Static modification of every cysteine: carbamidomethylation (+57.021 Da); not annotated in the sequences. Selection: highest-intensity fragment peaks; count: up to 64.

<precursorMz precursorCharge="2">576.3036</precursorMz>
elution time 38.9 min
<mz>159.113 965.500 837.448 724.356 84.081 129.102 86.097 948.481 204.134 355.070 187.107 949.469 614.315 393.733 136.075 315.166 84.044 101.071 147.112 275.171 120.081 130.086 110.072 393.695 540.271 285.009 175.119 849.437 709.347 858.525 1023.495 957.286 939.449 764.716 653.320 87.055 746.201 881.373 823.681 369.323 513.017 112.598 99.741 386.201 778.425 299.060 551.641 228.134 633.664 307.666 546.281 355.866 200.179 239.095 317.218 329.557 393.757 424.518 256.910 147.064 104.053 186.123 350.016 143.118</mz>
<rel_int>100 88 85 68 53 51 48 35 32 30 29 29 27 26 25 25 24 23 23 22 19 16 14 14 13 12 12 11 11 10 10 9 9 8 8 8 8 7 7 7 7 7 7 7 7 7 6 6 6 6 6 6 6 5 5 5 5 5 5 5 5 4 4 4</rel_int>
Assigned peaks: y1 = 147.112, y2 = 204.134, y3 = 275.171, y6 = 653.320, y7 = 724.356, y8 = 837.448, y9 = 965.500, b2 = 187.107, b3 = 315.166, b9 = 948.481, y1-H2O = 129.102, y1-NH3 = 130.086, y2-H2O = 186.123, a2 = 159.113, int VQ = 228.134, imm. Q-NH3 = 84.044, imm. K-NH3 = 84.081, imm. L/I = 86.097, imm. N = 87.055, imm. Q = 101.071
Candidate sequences:
  SVQLANIEAGK with a sodium ion in place of a proton (+21.982 Da); the site is not settled	very likely, 90%
Protein: T-complex protein 1 subunit gamma (A0A3Q0KEY1); Precursor neutral mass: 1150.593 Da

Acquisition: The sample comes from Schistosoma mansoni. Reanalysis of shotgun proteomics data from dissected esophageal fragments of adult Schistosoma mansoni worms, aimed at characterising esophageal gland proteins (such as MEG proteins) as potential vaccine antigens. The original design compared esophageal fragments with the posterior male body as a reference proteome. The sample: material: esophageal fragment of adult worm; time: adult, 45 days after mouse infection. The enzyme used for digestion was trypsin. MS/MS acquired on Q Exactive HF.